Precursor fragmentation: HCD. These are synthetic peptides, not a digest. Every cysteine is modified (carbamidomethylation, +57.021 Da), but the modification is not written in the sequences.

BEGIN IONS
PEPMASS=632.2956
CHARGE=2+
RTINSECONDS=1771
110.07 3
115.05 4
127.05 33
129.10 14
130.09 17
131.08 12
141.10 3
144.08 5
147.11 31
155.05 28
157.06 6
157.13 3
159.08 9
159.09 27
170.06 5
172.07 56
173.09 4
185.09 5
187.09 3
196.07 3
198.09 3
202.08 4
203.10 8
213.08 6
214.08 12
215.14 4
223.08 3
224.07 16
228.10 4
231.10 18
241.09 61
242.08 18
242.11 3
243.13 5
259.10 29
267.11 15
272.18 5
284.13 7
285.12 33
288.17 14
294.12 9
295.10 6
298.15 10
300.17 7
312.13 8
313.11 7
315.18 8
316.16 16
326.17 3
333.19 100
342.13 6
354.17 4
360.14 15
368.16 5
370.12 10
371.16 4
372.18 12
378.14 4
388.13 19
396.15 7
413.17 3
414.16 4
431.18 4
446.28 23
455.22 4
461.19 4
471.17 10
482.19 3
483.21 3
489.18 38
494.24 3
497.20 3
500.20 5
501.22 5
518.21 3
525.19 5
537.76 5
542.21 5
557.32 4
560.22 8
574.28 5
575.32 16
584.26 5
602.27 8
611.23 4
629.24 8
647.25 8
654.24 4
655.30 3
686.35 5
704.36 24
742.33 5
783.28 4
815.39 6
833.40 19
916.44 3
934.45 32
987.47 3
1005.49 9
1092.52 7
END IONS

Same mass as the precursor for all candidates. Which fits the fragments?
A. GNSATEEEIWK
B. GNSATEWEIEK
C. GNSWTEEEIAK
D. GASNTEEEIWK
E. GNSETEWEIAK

Select A (GNSATEEEIWK). Matched b and y ions per candidate: 10 for A, 8 for B, 4 for C, 8 for D and 4 for E.

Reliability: 99%
Annotation: 333.19 y2, 241.09 b3-H2O, 172.07 b2, 489.18 internal TEEE, 934.45 y7, 147.11 y1, 155.05 b2-NH3, 159.09 immonium W, 704.36 y5, 446.28 y3, 388.13 internal EEE, 833.40 y6, 231.10 internal TE, 242.08 b3-NH3, 130.09 y1-NH3, 575.32 y4, 316.16 y2-NH3, 360.14 internal TEE, 129.10 y1-H2O, 372.18 internal EEI, 131.08 internal SA-CO, 370.12 internal EEE-H2O, 1005.49 y8, 159.08 internal SA, 315.18 y2-H2O, 312.13 b4-H2O, 203.10 internal TE-CO, 313.11 b4-NH3, 300.17 internal IW, 1092.52 y9, 815.39 y6-H2O, 342.13 internal TEE-H2O, 144.08 a2, 537.76 y9-H2O^2+, 686.35 y5-H2O, 501.22 internal EEEI, 243.13 internal EI, 272.18 internal IW-CO, 431.18 internal ATEE, 215.14 internal EI-CO, 202.08 internal NS, 414.16 b5-NH3, 173.09 internal AT, 354.17 internal EEI-H2O, 494.24 y8-H2O^2+, 916.44 y7-H2O, 987.47 y8-H2O